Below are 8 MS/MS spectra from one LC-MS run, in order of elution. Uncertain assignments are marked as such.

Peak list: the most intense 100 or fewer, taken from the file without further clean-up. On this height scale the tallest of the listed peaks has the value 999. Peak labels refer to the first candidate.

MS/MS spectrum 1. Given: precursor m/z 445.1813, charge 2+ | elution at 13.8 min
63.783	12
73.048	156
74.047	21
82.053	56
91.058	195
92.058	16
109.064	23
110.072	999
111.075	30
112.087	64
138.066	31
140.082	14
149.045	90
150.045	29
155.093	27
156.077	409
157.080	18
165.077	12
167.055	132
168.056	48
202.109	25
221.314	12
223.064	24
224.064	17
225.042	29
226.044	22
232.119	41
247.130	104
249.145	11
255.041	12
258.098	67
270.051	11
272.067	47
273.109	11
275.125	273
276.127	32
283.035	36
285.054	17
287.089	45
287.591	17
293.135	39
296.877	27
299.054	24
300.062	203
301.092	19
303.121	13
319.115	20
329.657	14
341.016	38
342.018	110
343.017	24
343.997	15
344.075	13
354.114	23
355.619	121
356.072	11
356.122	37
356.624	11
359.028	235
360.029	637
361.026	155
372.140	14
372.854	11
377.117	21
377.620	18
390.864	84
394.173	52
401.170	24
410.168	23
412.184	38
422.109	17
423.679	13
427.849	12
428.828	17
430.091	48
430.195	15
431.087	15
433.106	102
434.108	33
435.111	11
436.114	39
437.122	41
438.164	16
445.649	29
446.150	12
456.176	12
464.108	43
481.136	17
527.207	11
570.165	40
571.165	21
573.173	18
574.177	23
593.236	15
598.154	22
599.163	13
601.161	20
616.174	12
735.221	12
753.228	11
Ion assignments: no ion series assigned
ID: not identified

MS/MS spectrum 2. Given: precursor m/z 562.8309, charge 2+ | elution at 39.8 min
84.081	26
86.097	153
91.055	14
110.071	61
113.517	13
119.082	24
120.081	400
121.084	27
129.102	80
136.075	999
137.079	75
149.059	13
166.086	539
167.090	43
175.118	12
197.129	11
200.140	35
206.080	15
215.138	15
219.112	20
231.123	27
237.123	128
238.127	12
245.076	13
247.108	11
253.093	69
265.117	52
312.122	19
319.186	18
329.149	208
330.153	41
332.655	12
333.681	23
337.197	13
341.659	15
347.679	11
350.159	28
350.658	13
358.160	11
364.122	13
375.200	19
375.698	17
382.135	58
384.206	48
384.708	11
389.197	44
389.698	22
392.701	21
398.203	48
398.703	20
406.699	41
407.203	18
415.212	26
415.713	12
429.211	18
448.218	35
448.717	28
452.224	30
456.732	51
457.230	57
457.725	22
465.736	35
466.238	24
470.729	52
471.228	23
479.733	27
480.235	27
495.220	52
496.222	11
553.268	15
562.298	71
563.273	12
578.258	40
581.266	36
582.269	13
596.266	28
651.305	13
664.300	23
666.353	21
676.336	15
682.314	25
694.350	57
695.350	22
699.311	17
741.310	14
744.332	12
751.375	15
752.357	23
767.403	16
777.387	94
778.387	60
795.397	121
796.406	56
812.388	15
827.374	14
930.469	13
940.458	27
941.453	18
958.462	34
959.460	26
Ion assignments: no ion series assigned
ID: no peptide assigned

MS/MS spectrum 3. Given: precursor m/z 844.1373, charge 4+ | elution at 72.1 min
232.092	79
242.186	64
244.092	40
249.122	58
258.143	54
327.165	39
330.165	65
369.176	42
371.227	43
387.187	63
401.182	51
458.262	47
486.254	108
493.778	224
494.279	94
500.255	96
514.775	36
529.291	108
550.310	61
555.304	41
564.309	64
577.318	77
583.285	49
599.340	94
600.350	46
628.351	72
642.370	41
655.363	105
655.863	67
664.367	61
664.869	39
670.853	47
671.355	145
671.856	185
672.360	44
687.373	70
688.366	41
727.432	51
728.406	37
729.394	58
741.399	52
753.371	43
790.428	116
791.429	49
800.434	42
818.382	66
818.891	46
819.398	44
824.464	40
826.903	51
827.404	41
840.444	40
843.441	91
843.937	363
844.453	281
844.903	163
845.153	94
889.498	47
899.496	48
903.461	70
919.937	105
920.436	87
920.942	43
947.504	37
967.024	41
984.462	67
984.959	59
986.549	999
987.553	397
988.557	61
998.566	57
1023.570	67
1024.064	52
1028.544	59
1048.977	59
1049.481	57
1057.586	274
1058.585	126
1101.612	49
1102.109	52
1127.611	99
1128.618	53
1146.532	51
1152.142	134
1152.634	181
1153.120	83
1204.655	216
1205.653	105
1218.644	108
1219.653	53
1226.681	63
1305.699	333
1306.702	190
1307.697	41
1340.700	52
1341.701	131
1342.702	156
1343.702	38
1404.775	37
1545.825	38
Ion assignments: no ion series assigned
ID: unidentified
A peptide near this m/z would explain some peaks: VETGVLKPGM(ox)VVTFAPVNVTTEVK/3 at m/z 844.46, with b(3) 330.165, b(4) 387.187, b(5) 486.254, y(5) 577.318, b(6) 599.340, b(7) 727.432, y(7) 790.428, y(8) 889.498, y(9) 986.549, b(10) 1028.544, y(10) 1057.586, b(11) 1127.611, y(11) 1204.655, b(12) 1226.681, y(12) 1305.699, y(13) 1404.775, b(15) 1545.825

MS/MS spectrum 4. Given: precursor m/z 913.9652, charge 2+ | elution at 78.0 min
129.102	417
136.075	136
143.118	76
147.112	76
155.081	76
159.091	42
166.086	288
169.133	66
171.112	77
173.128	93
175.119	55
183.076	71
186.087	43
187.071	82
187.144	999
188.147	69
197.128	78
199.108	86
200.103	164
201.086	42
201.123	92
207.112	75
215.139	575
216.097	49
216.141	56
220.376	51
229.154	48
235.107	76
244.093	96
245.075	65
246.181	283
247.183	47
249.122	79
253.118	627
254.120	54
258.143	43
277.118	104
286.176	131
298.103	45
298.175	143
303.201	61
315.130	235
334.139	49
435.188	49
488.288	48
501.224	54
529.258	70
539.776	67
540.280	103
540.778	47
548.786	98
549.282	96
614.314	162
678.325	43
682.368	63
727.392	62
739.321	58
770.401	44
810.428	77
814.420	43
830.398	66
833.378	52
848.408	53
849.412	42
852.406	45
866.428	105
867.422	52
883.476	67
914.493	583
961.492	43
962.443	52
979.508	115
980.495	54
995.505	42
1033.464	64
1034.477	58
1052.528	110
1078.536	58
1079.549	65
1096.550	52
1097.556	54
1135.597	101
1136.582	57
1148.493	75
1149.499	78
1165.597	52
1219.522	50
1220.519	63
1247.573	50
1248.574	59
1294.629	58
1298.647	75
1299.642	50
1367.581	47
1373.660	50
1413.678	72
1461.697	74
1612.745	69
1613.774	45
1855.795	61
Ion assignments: no ion series assigned
ID: none found

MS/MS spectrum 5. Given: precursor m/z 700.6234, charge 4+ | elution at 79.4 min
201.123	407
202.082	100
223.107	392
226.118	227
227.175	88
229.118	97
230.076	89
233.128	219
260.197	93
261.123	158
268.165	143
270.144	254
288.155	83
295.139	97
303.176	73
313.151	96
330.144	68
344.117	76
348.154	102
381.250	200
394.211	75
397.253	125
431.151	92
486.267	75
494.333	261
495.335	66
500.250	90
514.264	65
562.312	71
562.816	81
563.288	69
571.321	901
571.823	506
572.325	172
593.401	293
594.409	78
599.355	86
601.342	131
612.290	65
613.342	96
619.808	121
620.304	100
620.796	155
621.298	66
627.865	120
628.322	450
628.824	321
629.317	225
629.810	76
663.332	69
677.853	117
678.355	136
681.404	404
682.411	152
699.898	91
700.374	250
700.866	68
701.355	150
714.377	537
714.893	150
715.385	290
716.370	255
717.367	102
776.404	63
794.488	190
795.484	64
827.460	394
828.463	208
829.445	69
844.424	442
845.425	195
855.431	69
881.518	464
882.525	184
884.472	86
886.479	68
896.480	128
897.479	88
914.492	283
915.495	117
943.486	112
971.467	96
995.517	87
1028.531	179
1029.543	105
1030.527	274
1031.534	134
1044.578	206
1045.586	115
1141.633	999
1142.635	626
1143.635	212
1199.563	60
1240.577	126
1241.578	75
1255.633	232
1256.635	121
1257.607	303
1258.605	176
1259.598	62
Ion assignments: no ion series assigned
ID: no peptide assigned
A peptide near this m/z would explain some peaks: SYPGLLIVPQSVQDNALQR/3 at m/z 700.05, with y(2) 303.176, b(3) 348.154, y(5) 601.342, y(6) 716.370, y(7) 844.424, y(9) 1030.527, y(11) 1255.633

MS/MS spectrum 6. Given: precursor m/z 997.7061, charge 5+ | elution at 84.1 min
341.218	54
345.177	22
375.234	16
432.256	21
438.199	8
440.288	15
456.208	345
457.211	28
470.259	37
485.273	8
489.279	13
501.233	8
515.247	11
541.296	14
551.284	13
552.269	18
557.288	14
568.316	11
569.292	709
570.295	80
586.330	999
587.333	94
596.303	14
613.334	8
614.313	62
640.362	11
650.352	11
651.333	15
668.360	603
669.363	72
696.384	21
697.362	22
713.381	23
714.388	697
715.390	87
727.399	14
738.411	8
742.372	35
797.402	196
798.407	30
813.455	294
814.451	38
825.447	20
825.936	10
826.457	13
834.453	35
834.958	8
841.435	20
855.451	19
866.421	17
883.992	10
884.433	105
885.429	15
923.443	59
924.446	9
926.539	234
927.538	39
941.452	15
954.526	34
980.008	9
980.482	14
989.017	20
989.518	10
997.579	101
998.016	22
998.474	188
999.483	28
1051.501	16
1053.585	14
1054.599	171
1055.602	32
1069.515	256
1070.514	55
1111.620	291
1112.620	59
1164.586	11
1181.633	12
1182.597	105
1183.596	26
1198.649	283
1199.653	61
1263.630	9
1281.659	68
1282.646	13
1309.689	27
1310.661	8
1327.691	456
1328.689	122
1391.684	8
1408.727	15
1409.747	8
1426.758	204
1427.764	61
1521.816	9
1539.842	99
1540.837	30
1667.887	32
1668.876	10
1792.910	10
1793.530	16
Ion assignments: no ion series assigned
ID: none found

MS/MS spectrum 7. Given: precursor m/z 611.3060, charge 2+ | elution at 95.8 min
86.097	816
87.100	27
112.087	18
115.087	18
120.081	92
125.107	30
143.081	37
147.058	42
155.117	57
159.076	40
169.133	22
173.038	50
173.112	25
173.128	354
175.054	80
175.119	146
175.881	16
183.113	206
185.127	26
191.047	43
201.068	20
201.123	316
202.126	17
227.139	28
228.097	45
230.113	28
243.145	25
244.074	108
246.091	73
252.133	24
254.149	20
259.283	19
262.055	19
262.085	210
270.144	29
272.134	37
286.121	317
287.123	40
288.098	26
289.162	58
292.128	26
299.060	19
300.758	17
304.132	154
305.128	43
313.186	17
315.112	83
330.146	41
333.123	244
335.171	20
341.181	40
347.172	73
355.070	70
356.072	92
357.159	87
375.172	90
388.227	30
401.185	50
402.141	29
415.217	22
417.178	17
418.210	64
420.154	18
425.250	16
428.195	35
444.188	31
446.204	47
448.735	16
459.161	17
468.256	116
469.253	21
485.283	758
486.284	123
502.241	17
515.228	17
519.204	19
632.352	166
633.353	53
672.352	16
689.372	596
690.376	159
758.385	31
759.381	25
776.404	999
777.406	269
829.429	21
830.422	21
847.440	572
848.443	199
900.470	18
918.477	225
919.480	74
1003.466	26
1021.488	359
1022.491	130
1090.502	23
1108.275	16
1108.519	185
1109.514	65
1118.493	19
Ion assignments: no ion series assigned
ID: unknown

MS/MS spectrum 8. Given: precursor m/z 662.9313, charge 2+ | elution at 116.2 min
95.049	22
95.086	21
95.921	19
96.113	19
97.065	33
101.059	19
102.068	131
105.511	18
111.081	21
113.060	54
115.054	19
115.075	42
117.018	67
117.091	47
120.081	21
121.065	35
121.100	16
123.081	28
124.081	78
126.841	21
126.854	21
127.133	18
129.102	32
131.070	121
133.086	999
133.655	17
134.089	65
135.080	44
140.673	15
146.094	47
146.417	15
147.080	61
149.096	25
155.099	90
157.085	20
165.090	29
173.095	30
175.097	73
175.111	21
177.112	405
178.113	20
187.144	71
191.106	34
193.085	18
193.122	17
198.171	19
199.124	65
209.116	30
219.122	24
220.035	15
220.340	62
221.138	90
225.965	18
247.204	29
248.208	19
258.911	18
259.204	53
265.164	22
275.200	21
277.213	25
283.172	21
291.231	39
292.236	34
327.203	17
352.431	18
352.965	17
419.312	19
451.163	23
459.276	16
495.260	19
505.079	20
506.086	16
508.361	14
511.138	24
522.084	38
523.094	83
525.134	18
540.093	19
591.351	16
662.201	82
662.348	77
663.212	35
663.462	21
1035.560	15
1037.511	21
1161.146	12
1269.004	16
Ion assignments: no ion series assigned
ID: no confident match

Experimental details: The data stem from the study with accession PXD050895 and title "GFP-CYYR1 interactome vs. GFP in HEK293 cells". Taxonomy: Homo sapiens. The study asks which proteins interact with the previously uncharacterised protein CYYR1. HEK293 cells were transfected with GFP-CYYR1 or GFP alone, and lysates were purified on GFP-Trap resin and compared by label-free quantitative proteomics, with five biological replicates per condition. Sample details: strain: HEK293; material: cell lysate; extract: GFP-Trap affinity pull-down. Proteins were subjected to digestion with trypsin. Spectra from Q Exactive HF-X, fragmentation method HCD.